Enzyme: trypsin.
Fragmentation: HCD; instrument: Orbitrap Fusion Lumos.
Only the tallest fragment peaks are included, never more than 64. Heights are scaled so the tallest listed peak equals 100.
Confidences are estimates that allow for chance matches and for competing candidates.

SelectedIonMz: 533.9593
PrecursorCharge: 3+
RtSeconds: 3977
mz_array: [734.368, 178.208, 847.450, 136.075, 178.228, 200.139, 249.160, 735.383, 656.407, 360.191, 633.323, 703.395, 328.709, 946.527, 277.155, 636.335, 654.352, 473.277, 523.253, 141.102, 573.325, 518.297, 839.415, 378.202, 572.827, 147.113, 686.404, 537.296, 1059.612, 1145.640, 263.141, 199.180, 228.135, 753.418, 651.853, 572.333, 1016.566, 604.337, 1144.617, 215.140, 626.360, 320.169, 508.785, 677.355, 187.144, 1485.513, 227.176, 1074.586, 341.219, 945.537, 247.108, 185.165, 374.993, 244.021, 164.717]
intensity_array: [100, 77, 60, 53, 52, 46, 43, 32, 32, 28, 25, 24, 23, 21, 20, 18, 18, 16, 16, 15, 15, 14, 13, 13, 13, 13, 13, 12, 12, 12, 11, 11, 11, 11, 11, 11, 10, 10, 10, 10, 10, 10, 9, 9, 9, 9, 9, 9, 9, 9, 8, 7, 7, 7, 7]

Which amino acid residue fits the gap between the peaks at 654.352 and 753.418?
With a residue mass of 99.068, valine (V) matches the gap of 99.066.

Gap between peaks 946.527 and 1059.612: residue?
It works out to 113.085, which fits leucine or isoleucine (L/I) (residue mass 113.084).

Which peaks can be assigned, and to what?
y1 = 147.113; y3 = 518.297; y4 = 633.323; y5 = 734.368; y6 = 847.450; y7 = 946.527; y8 = 1059.612; b2 = 277.155; b5 = 654.352; b6 = 753.418; b4-H2O = 523.253; b5-H2O = 636.335; a2 = 249.160; a5 = 626.360; internal LYT-H2O = 360.191; internal LYT = 378.202; Imm-Y = 136.075

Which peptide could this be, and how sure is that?
YLYTLVITDK(gg)EK
Probability: 98%

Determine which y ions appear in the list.
y1, y3, y4, y5, y6, y7 and y8.

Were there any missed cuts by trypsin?
Missed sites: 0.